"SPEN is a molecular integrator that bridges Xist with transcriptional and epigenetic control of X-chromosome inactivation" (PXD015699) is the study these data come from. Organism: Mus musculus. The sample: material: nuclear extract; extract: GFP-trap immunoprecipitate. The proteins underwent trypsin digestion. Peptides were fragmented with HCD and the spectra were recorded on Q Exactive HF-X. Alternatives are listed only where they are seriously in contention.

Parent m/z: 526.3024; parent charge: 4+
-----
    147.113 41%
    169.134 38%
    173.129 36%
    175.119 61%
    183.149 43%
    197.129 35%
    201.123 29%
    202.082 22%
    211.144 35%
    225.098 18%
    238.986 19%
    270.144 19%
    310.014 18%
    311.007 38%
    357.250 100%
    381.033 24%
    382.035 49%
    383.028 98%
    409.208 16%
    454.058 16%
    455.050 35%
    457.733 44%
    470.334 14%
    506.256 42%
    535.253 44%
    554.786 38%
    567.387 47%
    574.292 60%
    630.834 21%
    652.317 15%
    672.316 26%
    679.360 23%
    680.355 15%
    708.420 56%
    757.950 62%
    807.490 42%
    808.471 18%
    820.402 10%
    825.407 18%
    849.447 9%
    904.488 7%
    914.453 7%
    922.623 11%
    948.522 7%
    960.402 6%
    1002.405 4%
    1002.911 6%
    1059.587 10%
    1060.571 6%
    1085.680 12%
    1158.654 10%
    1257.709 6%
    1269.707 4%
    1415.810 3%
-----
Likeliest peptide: NSSTVVVSDKYNLKPIPLK (0.99)
Formula: C95H160N24O29; Monoisotopic mass: 2101.1783 Da; Backbone bonds with an ion: 9 of 18; Order not fixed by the main ion series: N1-S2, S3-V5, S8-K10, Y11-K14, P17-L18
Peak identities: 147.113 is y1; 357.250 is y3; 470.334 is y4; 567.387 is y5; 1085.680 is y9; 1415.810 is y12; 708.420 is y12^2; 757.950 is y13^2; 807.490 is y14^2; 202.082 is b2